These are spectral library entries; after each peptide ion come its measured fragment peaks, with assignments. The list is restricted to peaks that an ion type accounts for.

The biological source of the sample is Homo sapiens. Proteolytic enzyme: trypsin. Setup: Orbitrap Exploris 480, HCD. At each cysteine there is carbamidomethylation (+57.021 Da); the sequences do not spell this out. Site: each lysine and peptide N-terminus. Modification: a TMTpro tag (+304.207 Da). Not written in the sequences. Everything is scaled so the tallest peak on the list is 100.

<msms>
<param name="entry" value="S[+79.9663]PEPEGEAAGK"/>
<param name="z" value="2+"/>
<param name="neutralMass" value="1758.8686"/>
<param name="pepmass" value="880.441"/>
<Mz>199.108 227.101 305.215 413.166 451.320 472.216 508.342 531.791 579.380 587.311 600.332 650.416 670.316 698.309 779.462 826.427 831.454 836.485 965.522 1012.490 1044.562 1062.575 1083.528 1154.566 1173.610 1288.669</Mz>
<I>7 5 28 5 24 5 38 18 26 7 38 27 7 14 7 8 100 30 6 8 9 82 10 8 7 35</I>
<ion>"internal-PE-CO" "internal-PE" "whole tag" "internal-EPEG" "y1" "b1" "y2" "y8^2+" "y3" "y9-H2O^2+" "b3-H3PO4" "y4" "a3" "b3" "y5" "b5-H3PO4" "precursor-H3PO4^2+" "y6" "y7" "b7-H3PO4" "y8-H2O" "y8" "b8-H3PO4" "b9-H3PO4" "y9-H2O" "y10"</ion>
</msms>
Confidence: 99%

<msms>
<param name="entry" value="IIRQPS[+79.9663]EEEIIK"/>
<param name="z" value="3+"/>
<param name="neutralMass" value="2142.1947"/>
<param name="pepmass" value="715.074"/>
<Mz>305.215 344.246 408.277 418.299 451.320 491.312 531.384 547.372 555.833 564.404 620.355 670.456 677.487 682.414 684.877 687.486 741.418 797.962 806.534 815.545 1230.690 1368.753 1481.835 1594.925 1595.922</Mz>
<I>26 25 10 25 92 28 11 20 12 44 8 11 16 100 32 10 27 9 9 8 13 14 9 9 12</I>
<ion>"whole tag" "b3^2+" "b4^2+" "b1" "y1" "b6-H3PO4^2+" "b2" "y2-NH3" "b7-H3PO4^2+" "y2" "b8-H3PO4^2+" "b3-NH3" "y3" "precursor-H3PO4^3+" "b9-H3PO4^2+" "b3" "b10-H3PO4^2+" "b11-H3PO4^2+" "y4" "b4" "y8-H3PO4" "b9-H3PO4" "b10-H3PO4" "b11-H3PO4" "b11-H3PO4 iso1"</ion>
</msms>
Confidence: 99%

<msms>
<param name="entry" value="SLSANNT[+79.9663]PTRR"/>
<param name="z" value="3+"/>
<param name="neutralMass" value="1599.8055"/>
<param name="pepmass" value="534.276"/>
<Mz>112.087 175.119 256.651 265.164 305.215 306.683 392.248 415.243 456.247 501.616 505.331 512.294 529.320 574.353 592.362 612.358 635.405 663.404 777.444 891.486 974.528</Mz>
<I>31 80 14 82 28 21 30 11 10 100 29 38 25 25 42 13 9 24 22 13 15</I>
<ion>"imm R-NH3" "y1" "y4-NH3^2+" "y4^2+" "whole tag" "y5-H3PO4^2+" "b1" "y3-NH3" "y8-H3PO4^2+" "precursor-H3PO4^3+" "b2" "y4-NH3" "y4" "b3-H2O" "b3" "y5-H3PO4" "a4" "b4" "b5" "b6" "b7-H3PO4"</ion>
</msms>
Confidence: 99%

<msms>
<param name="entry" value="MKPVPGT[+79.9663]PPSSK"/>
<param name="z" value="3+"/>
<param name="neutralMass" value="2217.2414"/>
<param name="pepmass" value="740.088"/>
<Mz>155.082 305.214 361.723 408.259 410.248 434.782 436.255 451.320 451.768 483.310 532.843 538.352 609.881 625.384 629.431 651.399 707.429 722.437 801.484 819.490 868.557 902.529 1036.687 1056.601 1064.680 1301.789</Mz>
<I>5 26 5 5 36 20 17 33 9 7 76 17 7 22 7 51 15 49 5 100 24 23 16 19 28 7</I>
<ion>"internal-PG" "whole tag" "y4^2+" "a1" "y5^2+" "b2^2+" "b1" "y1" "y6-H3PO4^2+" "b3^2+" "b4^2+" "y2" "b6^2+" "y3" "internal-KPV" "b7-H3PO4^2+" "precursor-H3PO4^3+" "y4" "y5-H2O" "y5" "b2" "y6-H3PO4" "a4" "y8-H3PO4" "b4" "b7-H3PO4"</ion>
</msms>
Confidence: 99%

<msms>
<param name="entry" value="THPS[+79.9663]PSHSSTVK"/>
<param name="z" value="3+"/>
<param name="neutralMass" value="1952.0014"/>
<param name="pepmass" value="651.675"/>
<Mz>110.071 225.098 305.214 355.202 406.262 447.242 451.320 481.783 515.326 515.775 516.276 543.321 550.387 573.827 602.806 603.311 619.014 619.350 656.860 709.395 738.468 825.500 962.561 1146.645</Mz>
<I>44 7 24 26 39 7 71 16 26 10 12 100 33 7 10 13 32 41 6 27 35 48 7 6</I>
<ion>"imm H" "internal-SH" "whole tag" "b4-H3PO4^2+" "b1" "b6-H3PO4^2+" "y1" "y6^2+" "a2" "b7-H3PO4^2+" "b7-H3PO4^2+ iso1" "b2" "y2" "y8^2+" "b9-H3PO4^2+" "b9-H3PO4^2+ iso1" "precursor-H3PO4^3+" "precursor-H3PO4^3+ iso1" "y10-H3PO4^2+" "b4-H3PO4" "y4" "y5" "y6" "y8"</ion>
</msms>
Confidence: 90%
Lower-ranked matches: THPSPS[+79.9663]HSSTVK (10%)